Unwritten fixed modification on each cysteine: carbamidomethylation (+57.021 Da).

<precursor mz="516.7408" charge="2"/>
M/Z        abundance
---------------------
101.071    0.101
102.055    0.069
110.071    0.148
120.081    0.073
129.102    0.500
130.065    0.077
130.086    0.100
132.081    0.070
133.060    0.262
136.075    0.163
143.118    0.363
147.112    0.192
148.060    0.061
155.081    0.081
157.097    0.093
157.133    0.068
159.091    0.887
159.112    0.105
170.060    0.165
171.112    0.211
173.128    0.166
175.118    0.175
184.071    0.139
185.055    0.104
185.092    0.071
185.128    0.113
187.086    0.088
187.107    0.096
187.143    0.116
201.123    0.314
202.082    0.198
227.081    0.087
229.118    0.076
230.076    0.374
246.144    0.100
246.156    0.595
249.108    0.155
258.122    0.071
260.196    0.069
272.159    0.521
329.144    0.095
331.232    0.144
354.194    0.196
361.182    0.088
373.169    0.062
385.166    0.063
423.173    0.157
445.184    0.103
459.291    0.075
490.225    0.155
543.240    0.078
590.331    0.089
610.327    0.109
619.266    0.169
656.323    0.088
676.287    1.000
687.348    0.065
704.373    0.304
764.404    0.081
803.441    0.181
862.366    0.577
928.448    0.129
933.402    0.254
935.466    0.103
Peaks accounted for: y1 at 175.118, y2 at 246.156, y3 at 361.182, y4 at 490.225, y5 at 619.266, y6 at 676.287, y7 at 862.366, y8 at 933.402, b2 at 171.112, y7-NH3(2+) at 423.173, a2 at 143.118, imm(E) at 102.055, imm(W) at 159.091
Call: VAWGEEDAR
Confidence: high
Monoisotopic mass: 1031.4672 Da; Mass error: -0.2 ppm; Backbone bonds with an ion: 8 of 8; From protein: Myophilin-like isoform X1 (LOC116302598, A0A6P8IMJ4); Neutral mass: 1031.467 Da; Order taken from the database: none

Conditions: Sample: Actinia fragacea. Sample conditions: extract: SDT buffer protein extract, trypsin digest. The protein sample was treated with trypsin for digestion. Which instrument and fragmentation? Q Exactive HF and HCD.